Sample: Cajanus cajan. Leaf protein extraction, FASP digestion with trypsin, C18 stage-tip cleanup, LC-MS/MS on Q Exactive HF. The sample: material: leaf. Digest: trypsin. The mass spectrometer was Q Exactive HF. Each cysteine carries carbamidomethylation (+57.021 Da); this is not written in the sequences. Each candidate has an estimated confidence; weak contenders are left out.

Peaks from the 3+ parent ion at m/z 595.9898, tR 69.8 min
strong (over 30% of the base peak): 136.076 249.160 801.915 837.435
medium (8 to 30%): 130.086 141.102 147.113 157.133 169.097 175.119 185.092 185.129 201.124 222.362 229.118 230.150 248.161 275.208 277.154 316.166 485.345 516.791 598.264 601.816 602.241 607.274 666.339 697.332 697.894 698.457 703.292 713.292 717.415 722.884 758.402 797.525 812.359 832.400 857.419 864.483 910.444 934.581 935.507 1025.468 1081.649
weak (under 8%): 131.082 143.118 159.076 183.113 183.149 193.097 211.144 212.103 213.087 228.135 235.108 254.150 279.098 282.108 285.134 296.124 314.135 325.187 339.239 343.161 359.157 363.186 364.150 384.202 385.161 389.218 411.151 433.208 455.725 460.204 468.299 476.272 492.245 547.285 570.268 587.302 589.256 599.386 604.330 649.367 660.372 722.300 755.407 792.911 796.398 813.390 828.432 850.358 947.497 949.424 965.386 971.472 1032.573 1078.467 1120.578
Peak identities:
147.113 y1
275.208 y2
485.345 y4
599.386 y5
698.457 y6
797.525 y7
934.581 y8
1081.649 y9
649.367 y11 2+
697.894 y12 2+
755.407 y13 2+
277.154 b2
130.086 y1-NH3
828.432 y14-NH3 2+
249.160 a2
296.124 int PSE-H2O
314.135 int PSE
325.187 int NPL
339.239 int PLK
364.150 int SEF
384.202 int FHV
598.264 int PSEFH
697.332 int PSEFHV
136.076 immonium Y
Best candidate: LYDPSEFHVVNPLKK
Probability correct: 99%
Mods: none; Molecular formula: C84H128N20O23; Theoretical neutral mass: 1784.9461 Da; Precursor error: +0.8 ppm; Explained intensity: 35%; Backbone bonds with an ion: 11 of 14; Precursor neutral mass: 1784.948 Da; Residues whose order the peaks leave open: L1-Y2, S5-E6, P12-L13
Likely interfering peptide: SAPAFIQLDTK, 2+, precursor 595.83. Ions: b2 159.076, y2 248.161, y3 363.186, y4 476.272, y5 604.330, y6 717.415, y7 864.483, y9 1032.573